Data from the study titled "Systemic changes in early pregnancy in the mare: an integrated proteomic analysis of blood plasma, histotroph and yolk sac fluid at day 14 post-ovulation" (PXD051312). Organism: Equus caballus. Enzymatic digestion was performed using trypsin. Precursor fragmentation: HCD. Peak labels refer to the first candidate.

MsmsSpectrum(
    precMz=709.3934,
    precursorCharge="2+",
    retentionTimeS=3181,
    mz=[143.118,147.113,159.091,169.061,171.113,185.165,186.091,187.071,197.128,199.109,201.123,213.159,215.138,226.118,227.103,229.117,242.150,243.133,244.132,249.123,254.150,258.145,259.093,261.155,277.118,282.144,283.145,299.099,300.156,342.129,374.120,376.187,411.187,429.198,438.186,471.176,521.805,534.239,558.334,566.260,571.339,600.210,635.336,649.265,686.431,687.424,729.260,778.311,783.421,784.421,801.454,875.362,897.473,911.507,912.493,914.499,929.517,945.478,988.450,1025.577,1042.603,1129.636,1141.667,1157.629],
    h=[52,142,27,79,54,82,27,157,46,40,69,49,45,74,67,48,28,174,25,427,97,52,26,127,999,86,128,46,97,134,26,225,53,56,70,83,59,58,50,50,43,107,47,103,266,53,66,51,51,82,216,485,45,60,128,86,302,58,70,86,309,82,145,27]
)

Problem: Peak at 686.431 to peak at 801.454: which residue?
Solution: The match is aspartate (D): gap 115.023, residue mass 115.027.

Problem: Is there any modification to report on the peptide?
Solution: The answer is no.

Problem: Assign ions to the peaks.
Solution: 147.113 is y1, 185.165 is VL-28 internal, 201.123 is EV-28 internal, 213.159 is VL internal, 229.117 is EV internal, 242.150 is LQ internal, 244.132 is y2-17, 249.123 is a2, 261.155 is y2, 277.118 is b2, 376.187 is b3, 521.805 is y9^2, 571.339 is y10^2, 686.431 is y6, 801.454 is y7, 911.507 is y8-18, 912.493 is y8-17, 929.517 is y8, 945.478 is b8, 1025.577 is y9-17, 1042.603 is y9, 1129.636 is a10, 1141.667 is y10, 1157.629 is b10

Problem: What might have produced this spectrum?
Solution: FEVLQDGRLVNK (prob. 0.99)
Looks chimeric with: EGLELPEDEEEK (2+, m/z 708.82): 187.071 is b2, 300.156 is b3, 429.198 is b4, 534.239 is y4, 649.265 is y5, 778.311 is y6, 875.362 is y7, 988.450 is y8